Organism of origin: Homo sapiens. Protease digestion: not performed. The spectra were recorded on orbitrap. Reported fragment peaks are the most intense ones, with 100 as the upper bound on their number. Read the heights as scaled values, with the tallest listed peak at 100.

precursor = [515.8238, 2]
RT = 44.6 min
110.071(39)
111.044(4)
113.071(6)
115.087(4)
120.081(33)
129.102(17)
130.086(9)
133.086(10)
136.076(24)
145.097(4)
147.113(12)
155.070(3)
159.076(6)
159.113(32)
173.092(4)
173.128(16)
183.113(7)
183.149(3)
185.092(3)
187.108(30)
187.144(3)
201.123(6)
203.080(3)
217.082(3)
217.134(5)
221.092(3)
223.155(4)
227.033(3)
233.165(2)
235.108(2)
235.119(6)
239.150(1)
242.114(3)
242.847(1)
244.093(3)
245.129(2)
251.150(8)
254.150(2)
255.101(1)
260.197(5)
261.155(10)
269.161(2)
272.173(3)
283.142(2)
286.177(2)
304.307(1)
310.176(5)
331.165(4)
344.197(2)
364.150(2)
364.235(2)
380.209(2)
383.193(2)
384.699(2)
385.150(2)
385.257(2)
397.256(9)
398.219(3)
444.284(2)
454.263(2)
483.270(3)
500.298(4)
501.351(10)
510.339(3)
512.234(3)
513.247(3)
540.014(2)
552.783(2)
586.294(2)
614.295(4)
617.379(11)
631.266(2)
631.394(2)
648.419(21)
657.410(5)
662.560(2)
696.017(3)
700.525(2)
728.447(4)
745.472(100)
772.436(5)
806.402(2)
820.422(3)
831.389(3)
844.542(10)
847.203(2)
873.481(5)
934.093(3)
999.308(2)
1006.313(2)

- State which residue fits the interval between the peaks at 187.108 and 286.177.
  That is a gap of 99.069, so it matches valine (V) (residue mass 99.068).

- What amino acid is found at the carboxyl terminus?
  Residue: lysine (K).

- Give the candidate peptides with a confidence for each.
  SVVPFVRVK
Assignment confidence: 0.99
Not ruled out: none close

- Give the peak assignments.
  immonium F = 120.081 | y1-H2O = 129.102 | y1-NH3 = 130.086 | y1 = 147.113 | a2 = 159.113 | b2 = 187.108 | int. PF-CO = 217.134 | int. PF = 245.129 | b3 = 286.177 | int. VPF = 344.197 | y3-NH3 = 385.257 | int. PFVR = 500.298 | y4 = 501.351 | y5-NH3 = 631.394 | y5 = 648.419 | y6-NH3 = 728.447 | y6 = 745.472 | y7 = 844.542
Probably co-isolated: GTTDFIHLK [z=2] - b2 = 159.076 | y2 = 260.197 | y3 = 397.256 | y4 = 510.339 | y5 = 657.410 | y6 = 772.436 | y7 = 873.481